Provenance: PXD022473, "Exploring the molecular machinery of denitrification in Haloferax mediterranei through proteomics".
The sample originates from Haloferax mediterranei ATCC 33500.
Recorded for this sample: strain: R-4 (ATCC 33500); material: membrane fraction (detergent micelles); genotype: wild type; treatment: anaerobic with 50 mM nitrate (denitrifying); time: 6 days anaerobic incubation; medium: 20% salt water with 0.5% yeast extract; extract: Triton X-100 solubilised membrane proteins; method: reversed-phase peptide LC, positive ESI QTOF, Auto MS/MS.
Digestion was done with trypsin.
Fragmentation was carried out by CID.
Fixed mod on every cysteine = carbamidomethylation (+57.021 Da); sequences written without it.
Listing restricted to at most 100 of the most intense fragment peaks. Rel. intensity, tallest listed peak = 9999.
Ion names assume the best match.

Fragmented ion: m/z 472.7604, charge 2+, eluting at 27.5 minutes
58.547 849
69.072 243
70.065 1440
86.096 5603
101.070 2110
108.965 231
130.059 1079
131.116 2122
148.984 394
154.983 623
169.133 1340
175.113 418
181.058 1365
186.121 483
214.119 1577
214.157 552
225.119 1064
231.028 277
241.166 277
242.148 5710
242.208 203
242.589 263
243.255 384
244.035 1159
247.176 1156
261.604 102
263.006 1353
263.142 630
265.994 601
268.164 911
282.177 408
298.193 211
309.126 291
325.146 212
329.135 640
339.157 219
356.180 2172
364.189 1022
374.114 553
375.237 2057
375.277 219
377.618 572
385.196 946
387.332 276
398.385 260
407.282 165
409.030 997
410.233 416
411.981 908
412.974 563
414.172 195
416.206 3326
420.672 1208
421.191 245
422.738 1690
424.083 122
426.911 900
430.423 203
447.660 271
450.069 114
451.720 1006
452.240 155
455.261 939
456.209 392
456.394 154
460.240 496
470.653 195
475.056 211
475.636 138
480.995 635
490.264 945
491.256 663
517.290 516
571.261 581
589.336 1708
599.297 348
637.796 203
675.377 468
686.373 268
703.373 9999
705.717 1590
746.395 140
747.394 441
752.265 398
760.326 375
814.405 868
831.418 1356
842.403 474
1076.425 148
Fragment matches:
mz,ion
86.096,imm. L/I
101.070,imm. Q
214.157,a2
242.148,b2
375.237,y3
455.261,b4
490.264,y4
589.336,y5
703.373,y6
814.405,y7-NH3
831.418,y7
Possible identities:
- IQNVDISR (high, 99%)
Modified residues: none
Chemical formula: C39H69N13O14
Backbone bonds with an ion: 5 of 7
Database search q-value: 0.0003
Taxon: Haloferax mediterranei
Observed mass: 943.506 Da
Residues the ladder does not order: I6-R8